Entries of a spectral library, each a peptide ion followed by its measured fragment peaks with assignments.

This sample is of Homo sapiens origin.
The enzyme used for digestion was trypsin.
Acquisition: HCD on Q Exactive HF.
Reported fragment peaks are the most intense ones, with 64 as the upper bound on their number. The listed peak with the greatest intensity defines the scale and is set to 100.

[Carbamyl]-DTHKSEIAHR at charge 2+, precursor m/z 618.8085
- Mz 126.055 Int 2
- Mz 129.103 Int 6
- Mz 138.055 Int 2
- Mz 158.093 Int 2 "y1-NH3"
- Mz 167.093 Int 3
- Mz 175.120 Int 30 "y1"
- Mz 195.088 Int 6
- Mz 211.120 Int 6 "TH-CO internal"
- Mz 222.087 Int 3
- Mz 225.900 Int 2
- Mz 239.114 Int 23 "TH internal"
- Mz 248.152 Int 3
- Mz 252.146 Int 2
- Mz 266.162 Int 12 "HK internal"
- Mz 292.104 Int 2
- Mz 308.100 Int 2
- Mz 310.115 Int 3
- Mz 312.177 Int 8 "y2"
- Mz 318.119 Int 2
- Mz 334.115 Int 2
- Mz 336.131 Int 4
- Mz 351.143 Int 5
- Mz 352.126 Int 10
- Mz 353.122 Int 2
- Mz 354.143 Int 8
- Mz 362.112 Int 3
- Mz 366.190 Int 2 "y3-NH3"
- Mz 367.209 Int 7 "THK internal"
- Mz 369.153 Int 11 "a3"
- Mz 379.138 Int 5 "b3-H2O"
- Mz 380.119 Int 7
- Mz 383.216 Int 11 "y3"
- Mz 397.146 Int 12 "b3"
- Mz 420.737 Int 4 "y7++"
- Mz 480.267 Int 3 "y8-H2O++"
- Mz 482.236 Int 6 "HKSE internal"
- Mz 489.268 Int 29 "y8++"
- Mz 496.299 Int 16 "y4"
- Mz 508.221 Int 4 "b4-NH3"
- Mz 511.300 Int 2
- Mz 525.241 Int 8 "b4"
- Mz 530.788 Int 3 "y9-H2O++"
- Mz 539.792 Int 33 "y9++"
- Mz 579.290 Int 3
- Mz 588.298 Int 10
- Mz 595.245 Int 2 "b5-NH3"
- Mz 597.306 Int 34
- Mz 601.291 Int 6
- Mz 609.804 Int 8 "parent-H2O++"
- Mz 610.296 Int 26 "parent-NH3++"
- Mz 625.343 Int 15 "y5"
- Mz 652.340 Int 3
- Mz 666.360 Int 4
- Mz 694.366 Int 4 "y6-H2O"
- Mz 695.349 Int 4 "y6-NH3"
- Mz 712.375 Int 100 "y6"
- Mz 741.319 Int 3 "b6"
- Mz 780.435 Int 2
- Mz 822.465 Int 5 "y7-H2O"
- Mz 823.448 Int 5 "y7-NH3"
- Mz 840.470 Int 80 "y7"
- Mz 854.398 Int 2 "b7"
- Mz 977.536 Int 6 "y8"
- Mz 1062.503 Int 2 "b9"
Probability correct: 0.90

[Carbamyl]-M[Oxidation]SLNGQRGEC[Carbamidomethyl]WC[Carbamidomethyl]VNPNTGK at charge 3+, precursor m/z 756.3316
- Mz 129.103 Int 22 "y1-H2O"
- Mz 130.066 Int 22
- Mz 133.044 Int 18 "imm(C(cam))"
- Mz 133.061 Int 12
- Mz 147.113 Int 9 "y1"
- Mz 159.092 Int 38 "imm(W)"
- Mz 163.054 Int 13 "a1"
- Mz 169.061 Int 7
- Mz 178.053 Int 22
- Mz 191.049 Int 56 "b1"
- Mz 203.020 Int 10
- Mz 204.135 Int 20 "y2"
- Mz 210.026 Int 20
- Mz 212.104 Int 13 "NP internal"
- Mz 233.060 Int 21
- Mz 243.044 Int 14
- Mz 260.042 Int 9
- Mz 260.071 Int 29 "b2-H2O"
- Mz 261.054 Int 26
- Mz 278.082 Int 19 "b2"
- Mz 305.183 Int 28 "y3"
- Mz 313.152 Int 11 "PNT internal"
- Mz 319.124 Int 7
- Mz 328.135 Int 11
- Mz 346.144 Int 34
- Mz 368.067 Int 10
- Mz 373.159 Int 9 "b3-H2O"
- Mz 374.140 Int 14
- Mz 419.224 Int 9 "y4"
- Mz 498.266 Int 12 "y5-H2O"
- Mz 499.259 Int 17 "y5-NH3"
- Mz 516.279 Int 100 "y5"
- Mz 594.289 Int 6
- Mz 613.295 Int 11 "y6-NH3"
- Mz 630.322 Int 51 "y6"
- Mz 718.855 Int 7
- Mz 729.394 Int 35 "y7"
- Mz 734.863 Int 8
- Mz 735.355 Int 11
- Mz 779.405 Int 7
- Mz 789.349 Int 7 "y13++"
- Mz 831.365 Int 11
- Mz 872.396 Int 9 "y8-NH3"
- Mz 873.389 Int 9 "y15-NH3++"
- Mz 874.383 Int 10
- Mz 881.894 Int 27 "y15++"
- Mz 889.420 Int 41 "y8"
- Mz 930.402 Int 17 "y16-NH3++"
- Mz 938.915 Int 47 "y16++"
- Mz 951.427 Int 8
- Mz 995.457 Int 9 "y17++"
- Mz 1012.954 Int 7
- Mz 1015.446 Int 7
- Mz 1030.463 Int 12 "y18-NH3++"
- Mz 1032.452 Int 7 "b9"
- Mz 1038.973 Int 40 "y18++"
- Mz 1075.501 Int 11 "y9"
- Mz 1158.433 Int 7
- Mz 1175.460 Int 10 "b10-NH3"
- Mz 1192.487 Int 8 "b10"
- Mz 1235.527 Int 7 "y10"
- Mz 1247.509 Int 14
- Mz 1361.567 Int 16
- Mz 1561.656 Int 10
Probability correct: 0.90

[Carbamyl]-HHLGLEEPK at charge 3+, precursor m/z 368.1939
- Mz 120.082 Int 7
- Mz 129.103 Int 31 "y1-H2O"
- Mz 130.033 Int 6
- Mz 130.087 Int 9 "y1-NH3"
- Mz 143.118 Int 9
- Mz 147.113 Int 24 "y1"
- Mz 158.028 Int 21
- Mz 160.043 Int 31
- Mz 176.020 Int 17
- Mz 178.054 Int 19
- Mz 181.073 Int 7 "b1"
- Mz 209.093 Int 5
- Mz 210.026 Int 8
- Mz 211.106 Int 6
- Mz 226.156 Int 22 "y2-H2O"
- Mz 228.137 Int 5
- Mz 241.083 Int 9
- Mz 244.166 Int 100 "y2"
- Mz 244.623 Int 7 "b4++"
- Mz 247.132 Int 12
- Mz 258.099 Int 6
- Mz 259.092 Int 8
- Mz 260.042 Int 43
- Mz 268.086 Int 8
- Mz 273.111 Int 9
- Mz 275.127 Int 13
- Mz 277.070 Int 8
- Mz 287.169 Int 7
- Mz 301.105 Int 37
- Mz 302.694 Int 6
- Mz 308.172 Int 9 "y5++"
- Mz 318.131 Int 30 "b2"
- Mz 327.079 Int 7
- Mz 336.167 Int 16
- Mz 351.050 Int 35
- Mz 355.198 Int 23 "y3-H2O"
- Mz 386.197 Int 9
- Mz 414.188 Int 11
- Mz 431.221 Int 5 "b3"
- Mz 445.233 Int 17
- Mz 471.210 Int 52
- Mz 484.242 Int 21 "y4-H2O"
- Mz 488.237 Int 19 "b4"
- Mz 502.251 Int 21 "y4"
- Mz 558.317 Int 10
- Mz 672.358 Int 11 "y6"
Probability correct: 0.90